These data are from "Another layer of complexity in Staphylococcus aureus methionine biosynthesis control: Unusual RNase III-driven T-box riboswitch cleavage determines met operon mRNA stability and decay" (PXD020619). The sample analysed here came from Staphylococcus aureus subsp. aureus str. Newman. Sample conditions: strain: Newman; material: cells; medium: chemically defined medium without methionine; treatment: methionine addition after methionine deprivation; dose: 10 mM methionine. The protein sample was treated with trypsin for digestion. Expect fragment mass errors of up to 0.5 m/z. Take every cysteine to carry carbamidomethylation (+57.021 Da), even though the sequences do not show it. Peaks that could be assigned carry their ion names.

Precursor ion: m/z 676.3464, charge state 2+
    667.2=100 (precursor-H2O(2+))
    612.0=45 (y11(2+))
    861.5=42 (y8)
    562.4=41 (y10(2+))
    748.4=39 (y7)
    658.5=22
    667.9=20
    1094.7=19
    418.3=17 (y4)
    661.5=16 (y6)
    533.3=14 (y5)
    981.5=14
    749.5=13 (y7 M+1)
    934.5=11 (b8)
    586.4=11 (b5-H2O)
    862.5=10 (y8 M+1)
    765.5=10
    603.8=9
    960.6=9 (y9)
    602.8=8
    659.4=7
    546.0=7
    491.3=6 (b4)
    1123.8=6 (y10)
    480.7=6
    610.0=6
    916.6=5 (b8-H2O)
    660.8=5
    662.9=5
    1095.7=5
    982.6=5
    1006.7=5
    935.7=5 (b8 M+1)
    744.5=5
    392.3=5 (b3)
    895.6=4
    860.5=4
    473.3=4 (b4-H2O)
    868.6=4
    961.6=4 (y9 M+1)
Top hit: EVYVLSKDEGGR
Est. probability: 99%
PTMs: none
Theoretical neutral mass: 1350.6779 Da
Error: +0.2 ppm
Backbone bonds with an ion: 8 of 11
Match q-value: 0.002
From protein: Elongation factor Tu (tuf, A6QEK0)
Location: 308-319
Peptide ends: one end was not made by the enzyme